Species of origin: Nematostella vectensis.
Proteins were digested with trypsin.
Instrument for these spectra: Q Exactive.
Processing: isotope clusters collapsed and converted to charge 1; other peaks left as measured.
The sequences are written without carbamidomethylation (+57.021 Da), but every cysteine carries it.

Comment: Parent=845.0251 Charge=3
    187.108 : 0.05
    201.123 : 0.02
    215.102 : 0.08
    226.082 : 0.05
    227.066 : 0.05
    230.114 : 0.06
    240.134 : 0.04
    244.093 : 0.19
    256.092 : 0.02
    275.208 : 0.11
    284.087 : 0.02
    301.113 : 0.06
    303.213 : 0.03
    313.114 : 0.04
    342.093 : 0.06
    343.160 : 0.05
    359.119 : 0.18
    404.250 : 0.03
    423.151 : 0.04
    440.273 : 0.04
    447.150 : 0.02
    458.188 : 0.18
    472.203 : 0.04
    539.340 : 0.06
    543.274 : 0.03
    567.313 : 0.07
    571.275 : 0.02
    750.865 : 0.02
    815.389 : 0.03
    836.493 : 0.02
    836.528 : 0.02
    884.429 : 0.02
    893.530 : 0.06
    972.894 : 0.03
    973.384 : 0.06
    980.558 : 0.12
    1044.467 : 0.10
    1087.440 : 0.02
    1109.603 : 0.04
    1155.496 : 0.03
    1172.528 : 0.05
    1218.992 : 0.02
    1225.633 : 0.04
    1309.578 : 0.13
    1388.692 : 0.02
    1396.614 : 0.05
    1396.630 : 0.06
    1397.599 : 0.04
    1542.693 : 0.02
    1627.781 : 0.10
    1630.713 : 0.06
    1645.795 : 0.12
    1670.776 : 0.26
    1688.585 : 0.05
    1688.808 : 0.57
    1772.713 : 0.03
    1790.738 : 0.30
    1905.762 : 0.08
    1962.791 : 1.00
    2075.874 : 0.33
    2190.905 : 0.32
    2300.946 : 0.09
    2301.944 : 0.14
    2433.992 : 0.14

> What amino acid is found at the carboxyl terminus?
Residue: lysine (K).

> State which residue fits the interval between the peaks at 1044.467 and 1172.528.
The difference is 128.061, which corresponds to glutamine (Q), residue mass 128.059.

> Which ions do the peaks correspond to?
y2 +KK at 275.21 | y3 +E at 404.25 | y4 +Y at 567.31 | y7 +TSE at 884.43 | y8 +C at 1044.47 | y9 +Q at 1172.53 | y10 +H at 1309.58 | y11 +S at 1396.61 | y13 +AY at 1630.71 | y14 +C at 1790.74 | y15 +D at 1905.76 | y16 +G at 1962.79 | y17 +I at 2075.87 | y18 +D at 2190.91 | y20 +DQ at 2433.99 | b2 +VD at 215.10 | b3 +Q at 343.16 | b4 +D at 458.19 | b5 +I at 571.28 | y9-NH3 at 1155.50 | y16-H2O 2+ at 972.89 | y16-NH3 2+ at 973.38 | y18-NH3 2+ at 1087.44 | y19-H2O at 2300.95 | y19-NH3 at 2301.94 | a2 at 187.11 | a5 at 543.27 | int DQ at 244.09 | int DQD at 359.12 | int DQDI at 472.20

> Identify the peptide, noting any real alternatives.
VDQDIGDCAYSHQCTSEYEKK
Posterior probability: 0.99